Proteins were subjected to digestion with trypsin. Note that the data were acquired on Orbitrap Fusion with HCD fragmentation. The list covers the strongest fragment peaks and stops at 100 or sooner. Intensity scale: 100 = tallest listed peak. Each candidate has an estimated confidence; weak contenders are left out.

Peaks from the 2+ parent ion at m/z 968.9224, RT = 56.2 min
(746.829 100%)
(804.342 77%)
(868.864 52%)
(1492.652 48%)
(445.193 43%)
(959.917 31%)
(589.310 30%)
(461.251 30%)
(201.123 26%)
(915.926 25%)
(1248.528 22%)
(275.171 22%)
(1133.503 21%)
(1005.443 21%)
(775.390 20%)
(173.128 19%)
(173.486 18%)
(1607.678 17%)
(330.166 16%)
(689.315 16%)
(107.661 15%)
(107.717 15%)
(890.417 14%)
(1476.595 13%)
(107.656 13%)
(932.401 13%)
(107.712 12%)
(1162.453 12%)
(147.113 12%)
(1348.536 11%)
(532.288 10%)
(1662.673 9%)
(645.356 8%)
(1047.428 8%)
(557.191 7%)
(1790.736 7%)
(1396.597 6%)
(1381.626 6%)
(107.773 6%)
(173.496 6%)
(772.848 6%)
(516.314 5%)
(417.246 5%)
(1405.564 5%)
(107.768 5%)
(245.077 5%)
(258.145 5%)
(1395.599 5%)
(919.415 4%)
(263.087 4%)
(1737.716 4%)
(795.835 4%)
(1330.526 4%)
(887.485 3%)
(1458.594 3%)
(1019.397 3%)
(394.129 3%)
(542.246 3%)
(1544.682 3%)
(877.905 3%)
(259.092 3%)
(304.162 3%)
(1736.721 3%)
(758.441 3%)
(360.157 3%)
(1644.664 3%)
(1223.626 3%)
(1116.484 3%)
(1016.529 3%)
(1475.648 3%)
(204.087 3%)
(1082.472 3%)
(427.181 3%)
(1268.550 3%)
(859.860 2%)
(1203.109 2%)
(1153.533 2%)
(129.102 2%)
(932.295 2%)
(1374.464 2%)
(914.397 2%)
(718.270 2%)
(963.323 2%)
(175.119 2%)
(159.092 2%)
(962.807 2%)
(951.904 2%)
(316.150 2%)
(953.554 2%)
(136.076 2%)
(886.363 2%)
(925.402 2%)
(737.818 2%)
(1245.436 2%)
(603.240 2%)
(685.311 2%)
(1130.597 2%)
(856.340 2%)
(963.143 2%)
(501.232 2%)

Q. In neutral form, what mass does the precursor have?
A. 1935.830 Da, found by subtracting 1.00728 from the m/z and multiplying the difference by 2.

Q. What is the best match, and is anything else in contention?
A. {"SIEDPFDQDDWGAWQK": "near certain, 99%"}

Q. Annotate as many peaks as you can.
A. y12^2+ 746.829; b7 804.342; y14^2+ 868.864; y12 1492.652; b4 445.193; prec-H2O^2+ 959.917; y5 589.310; y3 461.251; b2 201.123; y10 1248.528; y2 275.171; y9 1133.503; y8 1005.443; y6 775.390; a2 173.128; y13 1607.678; b3 330.166; b6 689.315; y7 890.417; b13 1476.595; b8 932.401; b10 1162.453; y1 147.113; b11 1348.536; y4 532.288; b14 1662.673; b9 1047.428; b15 1790.736; y11 iso1 1396.597; b12 1405.564; internal ED 245.077; y2-NH3 258.145; y11 1395.599; y14 iso1 1737.716; y13-NH3^2+ 795.835; b11-H2O 1330.526; b13-H2O 1458.594; b5 542.246; y14 1736.721; internal DPF 360.157; b14-H2O 1644.664; y9-NH3 1116.484; b4-H2O 427.181; y14-H2O^2+ 859.860; y1-H2O 129.102; b8-H2O 914.397; internal PFDQDD 718.270; imm(W) 159.092; y15^2+ 925.402; y12-H2O^2+ 737.818; internal PFDQD 603.240

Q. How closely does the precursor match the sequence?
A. Calculation gives m/z 968.9210, hence an error of +1.4 ppm.

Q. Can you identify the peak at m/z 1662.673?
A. That peak, m/z 1662.673, is b14: the first 14 residues (SIEDPFDQDDWGAW), charge 1+.

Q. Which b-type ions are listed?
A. b2, b3, b4, b5, b6, b7, b8, b9, b10, b11, b12, b13, b14 and b15.

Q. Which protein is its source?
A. Alpha-enolase (ENO1, P06733), residues 291 to 306.